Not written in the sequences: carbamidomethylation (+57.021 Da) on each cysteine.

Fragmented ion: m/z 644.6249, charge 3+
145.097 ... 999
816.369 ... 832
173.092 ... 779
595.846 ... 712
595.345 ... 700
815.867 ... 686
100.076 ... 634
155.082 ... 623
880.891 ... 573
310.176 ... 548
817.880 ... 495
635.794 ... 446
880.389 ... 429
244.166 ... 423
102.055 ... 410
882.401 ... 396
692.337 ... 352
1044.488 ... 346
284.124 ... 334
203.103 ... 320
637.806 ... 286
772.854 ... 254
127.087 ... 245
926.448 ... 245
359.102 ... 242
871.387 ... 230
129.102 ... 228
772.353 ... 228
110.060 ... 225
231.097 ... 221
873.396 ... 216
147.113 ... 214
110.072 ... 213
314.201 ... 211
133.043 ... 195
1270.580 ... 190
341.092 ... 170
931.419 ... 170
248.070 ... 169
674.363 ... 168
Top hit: ATESCLSEQHDQHVYK
Confidence: confident
Close rivals: none in contention
PTMs: only the fixed ones; Molecular formula: C80H122N24O30S; Precursor mass error: +2.5 ppm; Share of listed intensity explained: 64%; Bond coverage: 9 of 15
Fragment ions: immonium E at 102.055, immonium H at 110.072, y1-H2O at 129.102, immonium C(cam) at 133.043, a2 at 145.097, y1 at 147.113, b2-H2O at 155.082, b2 at 173.092, int(TE-CO) at 203.103, int(TE) at 231.097, int(SC) at 248.070, b3-H2O at 284.124, y2 at 310.176, y10^2 at 635.794, y5 at 674.363, y11^2 at 692.337, y12^2 at 772.353, y12^2+i at 772.854, y13^2 at 815.867, y13^2+i at 816.369, y14-H2O^2 at 871.387, y14^2 at 880.389, y14^2+i at 880.891, y7 at 926.448, y10 at 1270.580

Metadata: Biological source: Homo sapiens. Sample details: extract: whole proteome; method: triplex SILAC (light/medium/heavy), basic reversed-phase fractionation, Q Exactive; silac mix: light DMSO, medium lenalidomide 1 uM, heavy lenalidomide 10 uM; fraction: 09. Protein cleavage by trypsin. Fragmentation: HCD.